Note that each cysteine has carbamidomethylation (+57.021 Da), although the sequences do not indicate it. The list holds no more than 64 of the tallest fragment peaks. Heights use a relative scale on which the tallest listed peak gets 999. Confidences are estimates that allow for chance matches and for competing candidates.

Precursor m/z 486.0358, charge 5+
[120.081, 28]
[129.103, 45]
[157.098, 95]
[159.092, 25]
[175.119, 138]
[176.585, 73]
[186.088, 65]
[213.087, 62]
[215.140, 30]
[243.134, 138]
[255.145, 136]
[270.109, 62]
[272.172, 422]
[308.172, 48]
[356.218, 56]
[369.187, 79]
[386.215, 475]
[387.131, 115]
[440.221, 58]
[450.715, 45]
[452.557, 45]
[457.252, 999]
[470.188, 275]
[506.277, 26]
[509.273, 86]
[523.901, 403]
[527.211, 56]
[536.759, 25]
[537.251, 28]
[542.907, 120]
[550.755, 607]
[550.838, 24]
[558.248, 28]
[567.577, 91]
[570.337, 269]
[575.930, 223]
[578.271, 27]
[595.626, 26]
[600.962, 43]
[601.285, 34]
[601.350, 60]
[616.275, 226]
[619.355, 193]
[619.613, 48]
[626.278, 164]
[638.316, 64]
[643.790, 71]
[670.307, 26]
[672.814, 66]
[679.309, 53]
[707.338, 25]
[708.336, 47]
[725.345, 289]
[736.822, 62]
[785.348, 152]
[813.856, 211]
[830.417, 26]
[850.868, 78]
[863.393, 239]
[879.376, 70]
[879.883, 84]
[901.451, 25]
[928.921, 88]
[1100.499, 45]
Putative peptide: VGPDAADPHGREHWAEMLANPR [99%]
Chemical formula: C104H156N34O32S | Theoretical neutral mass: 2425.1346 Da | Precursor error: +3.3 ppm | Matched intensity: 50% | Bond coverage: 11 of 21
Labelled peaks: [(129.103, "a2"), (157.098, "b2"), (159.092, "immonium W"), (175.119, "y1"), (186.088, "int. AN"), (213.087, "int. PD"), (255.145, "y2-NH3"), (270.109, "int. GPD"), (272.172, "y2"), (369.187, "y3-NH3"), (386.215, "y3"), (457.252, "y4"), (470.188, "int. PDAAD"), (570.337, "y5"), (575.930, "b16³⁺"), (600.962, "y15³⁺"), (619.613, "b17³⁺"), (626.278, "b7"), (670.307, "b13²⁺"), (830.417, "y7"), (863.393, "b16²⁺"), (901.451, "y8"), (928.921, "b17²⁺")]

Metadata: The origin of the sample is Homo sapiens. The sample was digested using trypsin. MS2 fragmentation method: HCD.